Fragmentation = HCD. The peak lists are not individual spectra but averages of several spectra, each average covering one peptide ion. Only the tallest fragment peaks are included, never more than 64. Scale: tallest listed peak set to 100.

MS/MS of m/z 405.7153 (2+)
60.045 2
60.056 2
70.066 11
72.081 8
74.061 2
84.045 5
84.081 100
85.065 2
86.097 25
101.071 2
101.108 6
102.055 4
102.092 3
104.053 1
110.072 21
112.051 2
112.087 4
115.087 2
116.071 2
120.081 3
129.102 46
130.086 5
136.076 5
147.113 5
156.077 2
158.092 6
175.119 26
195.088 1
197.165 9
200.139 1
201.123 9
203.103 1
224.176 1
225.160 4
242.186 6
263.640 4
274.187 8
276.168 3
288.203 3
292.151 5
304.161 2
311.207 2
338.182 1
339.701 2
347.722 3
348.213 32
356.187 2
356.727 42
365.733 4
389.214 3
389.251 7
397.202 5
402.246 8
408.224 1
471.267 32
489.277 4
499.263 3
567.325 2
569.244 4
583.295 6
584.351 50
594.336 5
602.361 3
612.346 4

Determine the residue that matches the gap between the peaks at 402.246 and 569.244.
The gap amounts to 166.998; the matching residue is serine (S) with phosphorylation at residue mass 166.998.

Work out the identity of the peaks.
175.119 y1 +R
288.203 y2 +I
402.246 y4 +GG
569.244 y5 +S(ph)
242.186 b2 +KL
158.092 y1-NH3
471.267 y5-H3PO4
584.351 y6-H3PO4
224.176 b2-H2O
225.160 b2-NH3
311.207 b3-H3PO4
101.108 a1
356.727 p-H3PO4++
397.202 p-NH3++
84.081 immonium K-NH3
86.097 immonium L/I
112.087 immonium R-NH3

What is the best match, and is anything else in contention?
KLS(ph)GGIR (confidence 99%)

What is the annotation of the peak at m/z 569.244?
m/z 569.244 is due to y5, that is, the last 5 residues (SGGIR), charge 1+.